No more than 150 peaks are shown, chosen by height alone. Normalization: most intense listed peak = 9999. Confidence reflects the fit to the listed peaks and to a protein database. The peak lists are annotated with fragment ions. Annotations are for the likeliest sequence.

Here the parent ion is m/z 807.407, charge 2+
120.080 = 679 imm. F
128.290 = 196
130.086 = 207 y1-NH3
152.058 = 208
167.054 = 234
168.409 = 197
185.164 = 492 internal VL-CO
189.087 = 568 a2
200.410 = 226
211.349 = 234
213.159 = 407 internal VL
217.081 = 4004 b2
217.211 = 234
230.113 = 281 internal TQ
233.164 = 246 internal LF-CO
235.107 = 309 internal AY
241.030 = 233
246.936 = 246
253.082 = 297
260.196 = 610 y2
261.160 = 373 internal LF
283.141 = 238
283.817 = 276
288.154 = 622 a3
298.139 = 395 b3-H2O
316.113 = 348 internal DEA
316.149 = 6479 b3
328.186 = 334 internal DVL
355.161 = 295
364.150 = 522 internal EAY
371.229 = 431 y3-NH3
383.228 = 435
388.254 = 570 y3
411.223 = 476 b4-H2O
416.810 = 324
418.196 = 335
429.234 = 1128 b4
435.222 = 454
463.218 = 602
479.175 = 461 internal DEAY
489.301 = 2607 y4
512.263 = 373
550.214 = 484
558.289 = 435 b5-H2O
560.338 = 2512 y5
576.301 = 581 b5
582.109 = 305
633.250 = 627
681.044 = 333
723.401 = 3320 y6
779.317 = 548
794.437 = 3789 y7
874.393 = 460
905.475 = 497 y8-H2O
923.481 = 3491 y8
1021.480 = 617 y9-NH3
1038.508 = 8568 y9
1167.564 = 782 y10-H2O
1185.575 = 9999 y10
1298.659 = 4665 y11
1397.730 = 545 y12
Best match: TDVLFDEAYATQIK, 0.99
PTMs: none
Molecular formula: C73H112N16O25
Cleavages seen: 11 of 13
Precursor neutral mass: 1612.799 Da
Residues the ladder does not order: T1-D2, I13-K14

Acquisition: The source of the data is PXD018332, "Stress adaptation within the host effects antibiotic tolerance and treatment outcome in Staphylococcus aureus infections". The material is from Staphylococcus aureus. Sample conditions: extract: insoluble protein fraction, trypsin digest. Protein cleavage by trypsin. The instrument used was Q Exactive.